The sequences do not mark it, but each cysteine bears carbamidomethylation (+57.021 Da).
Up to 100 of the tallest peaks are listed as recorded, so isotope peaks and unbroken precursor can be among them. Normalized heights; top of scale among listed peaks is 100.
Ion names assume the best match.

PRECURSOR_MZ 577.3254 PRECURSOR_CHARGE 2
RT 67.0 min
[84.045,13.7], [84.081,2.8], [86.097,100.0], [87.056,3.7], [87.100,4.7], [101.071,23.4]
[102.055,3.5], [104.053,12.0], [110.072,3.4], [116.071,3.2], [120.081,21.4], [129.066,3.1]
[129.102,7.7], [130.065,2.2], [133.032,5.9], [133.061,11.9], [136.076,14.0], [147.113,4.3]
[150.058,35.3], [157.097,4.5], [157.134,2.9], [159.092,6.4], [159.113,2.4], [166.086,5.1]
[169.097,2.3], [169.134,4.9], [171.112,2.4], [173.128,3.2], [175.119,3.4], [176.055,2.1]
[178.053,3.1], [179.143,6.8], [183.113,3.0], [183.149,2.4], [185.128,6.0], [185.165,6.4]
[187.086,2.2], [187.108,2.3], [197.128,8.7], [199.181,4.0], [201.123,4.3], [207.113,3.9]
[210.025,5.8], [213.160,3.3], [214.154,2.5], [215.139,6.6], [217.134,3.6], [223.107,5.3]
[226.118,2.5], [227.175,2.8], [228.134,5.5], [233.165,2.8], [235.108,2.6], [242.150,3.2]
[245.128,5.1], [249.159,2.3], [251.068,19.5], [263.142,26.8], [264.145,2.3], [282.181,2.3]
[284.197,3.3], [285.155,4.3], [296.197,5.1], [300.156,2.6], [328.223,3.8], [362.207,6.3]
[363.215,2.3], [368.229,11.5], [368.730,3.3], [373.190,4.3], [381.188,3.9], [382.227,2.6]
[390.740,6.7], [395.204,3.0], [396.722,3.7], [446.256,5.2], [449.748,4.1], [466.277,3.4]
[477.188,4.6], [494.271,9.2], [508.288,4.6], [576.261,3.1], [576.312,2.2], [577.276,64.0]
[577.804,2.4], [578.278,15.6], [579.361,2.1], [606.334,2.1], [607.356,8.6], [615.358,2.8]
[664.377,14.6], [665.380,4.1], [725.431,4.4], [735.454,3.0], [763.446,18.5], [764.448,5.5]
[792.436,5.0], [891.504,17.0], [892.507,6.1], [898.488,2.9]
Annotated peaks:
mz,ion
150.058,y1+
263.142,y2+
187.108,b2+
381.188,b4+
494.271,b5+
607.356,b6+
664.377,b7+
763.446,b8+
382.227,b8++
891.504,b9+
446.256,b9++
373.190,y3-H2O+
169.097,b2-H2O+
226.118,b3-H2O+
159.113,a2+
466.277,a5+
579.361,a6+
735.454,a8+
129.102,internal GV-CO
157.097,internal GV
171.112,internal LG
199.181,internal LL-CO
214.154,internal QL-CO
227.175,internal LL
228.134,internal VQ
242.150,internal QL
284.197,internal LLG
285.155,internal GVQ
395.204,internal SGHL
84.045,imm Q-NH3
86.097,imm L/I
101.071,imm Q
104.053,imm M
110.072,imm H
87.100,imm L/I isotope
264.145,y2+ isotope
665.380,b7+ isotope
764.448,b8+ isotope
892.507,b9+ isotope
Top hit: VSGHLLGVQLM
Posterior probability: 99%
Chemical formula: C51H88N14O14S; Monoisotopic mass: 1152.6325 Da; Error: +3.2 ppm; Explained intensity: 51%; Protein: Opine dehydrogenase domain-containing protein (PLOB_00047653, A0ABN8PTI7); Residues: 272-282; Termini: one end was not made by the enzyme; Order not fixed by the main ion series: V1-S2, G3-H4

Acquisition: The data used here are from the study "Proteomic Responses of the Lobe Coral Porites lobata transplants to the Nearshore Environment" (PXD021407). organism=Porites lobata. Sample conditions: material: coral fragment; extract: host S9 post-mitochondrial protein fraction, tryptic digest. Digest: trypsin. Instrument: Q Exactive (fragmentation by HCD).